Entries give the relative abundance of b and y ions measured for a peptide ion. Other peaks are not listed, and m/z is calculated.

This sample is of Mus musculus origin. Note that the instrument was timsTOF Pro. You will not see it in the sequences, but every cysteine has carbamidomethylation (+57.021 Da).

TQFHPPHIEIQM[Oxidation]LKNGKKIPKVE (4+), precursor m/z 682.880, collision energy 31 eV
377.182 92 <b3>
472.277 88 <y4>
514.241 66 <b4>
544.270 77 <b9²⁺>
821.490 65 <y14²⁺>
845.405 35 <b7>
858.948 100 <b14²⁺>
886.011 46 <y15²⁺>
1011.082 78 <y17²⁺>
1087.532 40 <b9>

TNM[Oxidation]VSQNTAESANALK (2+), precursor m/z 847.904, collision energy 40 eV
331.234 63 <y3>
363.133 100 <b3>
445.277 46 <y4>
462.202 59 <b4>
516.314 69 <y5>
549.234 71 <b5>
603.346 50 <y6>
677.292 37 <b6>
732.389 32 <y7>
791.335 63 <b7>
803.426 60 <y8>
892.383 20 <b8>
904.473 46 <y9>
963.420 41 <b9>
1018.516 33 <y10>
1092.463 51 <b10>

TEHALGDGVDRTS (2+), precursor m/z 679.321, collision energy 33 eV
363.199 31 <y3>
368.156 100 <b3>
439.194 91 <b4>
478.226 23 <y4>
552.278 55 <b5>
609.299 69 <b6>
634.315 75 <y6>
724.326 44 <b7>
749.342 27 <y7>
781.348 35 <b8>
806.364 87 <y8>
880.416 40 <b9>
919.448 89 <y9>
990.485 50 <y10>
995.443 24 <b10>

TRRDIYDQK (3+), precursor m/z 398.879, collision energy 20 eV
321.688 18 <b5²⁺>
390.198 7 <y3>
460.733 100 <b7²⁺>
469.241 20 <y7²⁺>
524.762 28 <b8²⁺>
529.284 12 <b4>
553.262 8 <y4>
666.346 10 <y5>
781.373 5 <y6>
920.458 5 <b7>

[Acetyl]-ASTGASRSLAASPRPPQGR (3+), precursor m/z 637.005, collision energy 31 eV
437.225 51 <b9²⁺>
457.252 55 <y4>
472.743 100 <b10²⁺>
483.267 72 <y9²⁺>
554.305 27 <y5>
575.328 57 <y11²⁺>
618.844 72 <y12²⁺>
673.326 76 <b7>
678.355 95 <b14²⁺>
726.881 59 <b15²⁺>
760.358 56 <b8>
807.458 61 <y7>
867.948 46 <b18²⁺>
873.442 40 <b9>
944.480 62 <b10>
1015.517 11 <b11>
1102.549 30 <b12>

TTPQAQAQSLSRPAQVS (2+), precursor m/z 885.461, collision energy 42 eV
333.177 67 <y3>
499.251 81 <b5>
501.267 48 <y5>
627.310 74 <b6>
657.368 38 <y6>
698.347 67 <b7>
744.400 48 <y7>
826.405 94 <b8>
913.437 100 <b9>
944.516 28 <y9>
1072.575 80 <y10>

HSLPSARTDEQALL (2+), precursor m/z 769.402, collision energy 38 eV
316.223 91 <y3>
338.182 58 <b3>
444.282 59 <y4>
593.304 100 <b6>
749.405 56 <b7>
965.480 52 <b9>
1016.537 36 <y9>
1094.522 39 <b10>

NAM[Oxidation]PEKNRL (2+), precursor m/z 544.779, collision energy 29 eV
333.123 13 <b3>
402.246 11 <y3>
530.341 13 <y4>
559.218 2 <b5>
659.383 9 <y5>
756.436 100 <y6>
903.472 18 <y7>

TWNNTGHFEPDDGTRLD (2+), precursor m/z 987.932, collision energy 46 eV
402.177 33 <b3>
516.220 44 <b4>
561.299 84 <y5>
674.289 68 <b6>
676.326 49 <y6>
811.348 16 <b7>
888.406 98 <y8>
958.417 100 <b8>
1017.448 82 <y9>
1087.459 67 <b9>

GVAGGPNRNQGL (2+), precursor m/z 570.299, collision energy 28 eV
342.177 44 <b5>
431.225 56 <y4>
553.273 37 <b7>
587.326 41 <y5>
701.369 35 <y6>
709.374 38 <b8>
798.422 100 <y7>
823.417 37 <b9>
855.443 84 <y8>
912.465 91 <y9>
951.476 16 <b10>
983.502 67 <y10>

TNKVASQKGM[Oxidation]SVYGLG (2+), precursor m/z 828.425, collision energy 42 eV
344.193 87 <b3>
409.208 60 <y4>
443.261 100 <b4>
508.277 29 <y5>
514.298 38 <b5>
595.309 32 <y6>
601.330 50 <b6>
729.389 61 <b7>
799.365 45 <y8>
857.484 43 <b8>
927.460 33 <y9>
1055.519 29 <y10>
1061.541 9 <b10>

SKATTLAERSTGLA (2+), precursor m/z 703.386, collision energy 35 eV
361.208 4 <y4>
388.219 34 <b4>
448.240 11 <y5>
489.267 42 <b5>
602.351 34 <b6>
604.341 26 <y6>
673.388 12 <b7>
733.384 64 <y7>
802.430 12 <b8>
804.421 100 <y8>
917.505 33 <y9>
958.532 4 <b9>
1018.553 44 <y10>
1045.564 6 <b10>